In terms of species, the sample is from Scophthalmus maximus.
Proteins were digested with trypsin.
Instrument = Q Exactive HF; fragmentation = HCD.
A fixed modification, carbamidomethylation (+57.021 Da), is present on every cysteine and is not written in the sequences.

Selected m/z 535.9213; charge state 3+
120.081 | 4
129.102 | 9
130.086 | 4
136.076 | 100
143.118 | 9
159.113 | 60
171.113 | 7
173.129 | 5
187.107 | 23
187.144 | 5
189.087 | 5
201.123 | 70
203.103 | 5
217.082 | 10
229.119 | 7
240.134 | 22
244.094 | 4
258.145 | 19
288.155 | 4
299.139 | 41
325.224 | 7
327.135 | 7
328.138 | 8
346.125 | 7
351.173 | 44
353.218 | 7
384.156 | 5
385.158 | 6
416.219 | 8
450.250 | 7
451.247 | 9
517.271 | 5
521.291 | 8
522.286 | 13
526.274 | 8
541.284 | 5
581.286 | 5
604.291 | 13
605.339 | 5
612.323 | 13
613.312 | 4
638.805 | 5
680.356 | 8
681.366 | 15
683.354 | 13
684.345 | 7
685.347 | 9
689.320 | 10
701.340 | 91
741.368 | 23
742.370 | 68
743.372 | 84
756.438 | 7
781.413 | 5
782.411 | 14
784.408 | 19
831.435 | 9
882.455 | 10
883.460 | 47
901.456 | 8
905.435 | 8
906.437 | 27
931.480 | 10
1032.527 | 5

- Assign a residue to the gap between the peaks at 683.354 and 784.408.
  The gap equals 101.054 and corresponds to threonine (T), which has a residue mass of 101.048.

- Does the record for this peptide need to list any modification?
  Nope.

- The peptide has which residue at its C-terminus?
  Residue: arginine (R).

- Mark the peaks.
  m/z 120.081: imm(F)
m/z 201.123: a2
m/z 229.119: b2
m/z 541.284: y4
m/z 581.286: y10 2+
m/z 612.323: y5
m/z 638.805: y11 2+
m/z 683.354: y6
m/z 689.320: y12 2+
m/z 784.408: y7
m/z 931.480: y8
m/z 1032.527: y9

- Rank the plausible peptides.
  DITDETFTAATHQR 0.99
Likely also present: GLSLPPACTR, charge 2, m/z 536.28; its peaks: b2 171.113, b3 258.145, y5 604.291, y6 701.340, y8 901.456